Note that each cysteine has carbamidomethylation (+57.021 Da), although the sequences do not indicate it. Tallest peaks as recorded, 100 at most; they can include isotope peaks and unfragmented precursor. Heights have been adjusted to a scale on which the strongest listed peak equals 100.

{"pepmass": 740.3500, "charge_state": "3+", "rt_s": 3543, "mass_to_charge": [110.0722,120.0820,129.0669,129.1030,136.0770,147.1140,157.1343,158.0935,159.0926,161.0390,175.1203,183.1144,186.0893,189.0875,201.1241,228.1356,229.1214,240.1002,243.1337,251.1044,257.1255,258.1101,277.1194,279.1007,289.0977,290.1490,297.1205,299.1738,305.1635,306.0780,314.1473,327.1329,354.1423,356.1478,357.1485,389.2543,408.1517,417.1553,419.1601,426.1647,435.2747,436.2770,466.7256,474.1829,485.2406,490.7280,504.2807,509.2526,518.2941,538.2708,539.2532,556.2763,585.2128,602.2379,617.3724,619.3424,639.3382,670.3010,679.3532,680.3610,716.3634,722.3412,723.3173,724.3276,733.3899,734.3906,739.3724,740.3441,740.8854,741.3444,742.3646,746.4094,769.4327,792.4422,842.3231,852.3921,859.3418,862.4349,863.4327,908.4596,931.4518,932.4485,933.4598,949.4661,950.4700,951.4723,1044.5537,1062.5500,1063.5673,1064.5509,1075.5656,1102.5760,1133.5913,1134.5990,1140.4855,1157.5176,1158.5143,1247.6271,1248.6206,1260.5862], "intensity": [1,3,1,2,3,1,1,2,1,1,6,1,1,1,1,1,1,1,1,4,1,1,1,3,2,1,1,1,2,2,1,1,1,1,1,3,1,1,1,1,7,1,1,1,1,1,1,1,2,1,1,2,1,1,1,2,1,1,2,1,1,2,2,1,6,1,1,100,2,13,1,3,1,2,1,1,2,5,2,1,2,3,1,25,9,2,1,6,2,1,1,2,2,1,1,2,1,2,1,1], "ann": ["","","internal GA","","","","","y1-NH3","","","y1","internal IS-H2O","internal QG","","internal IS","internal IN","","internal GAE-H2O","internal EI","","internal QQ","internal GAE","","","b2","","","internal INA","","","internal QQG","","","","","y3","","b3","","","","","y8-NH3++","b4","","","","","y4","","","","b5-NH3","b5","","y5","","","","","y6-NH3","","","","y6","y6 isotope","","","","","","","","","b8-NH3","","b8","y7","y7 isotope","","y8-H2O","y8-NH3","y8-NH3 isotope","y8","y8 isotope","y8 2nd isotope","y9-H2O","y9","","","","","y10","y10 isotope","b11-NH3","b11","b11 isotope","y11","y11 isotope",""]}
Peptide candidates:
1. CQQGQGAEINAISENTETLR	strong
Modifications: only the fixed ones; Chemical formula: C88H147N29O36S; Mass error: -0.1 ppm; Bonds covered: 15 of 19; Organism: Homo sapiens; Observed mass: 2218.028 Da; Stretches of unproven order: C1-Q2, G6-E8, T18-L19

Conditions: The sample was obtained from Homo sapiens. These are HCD spectra.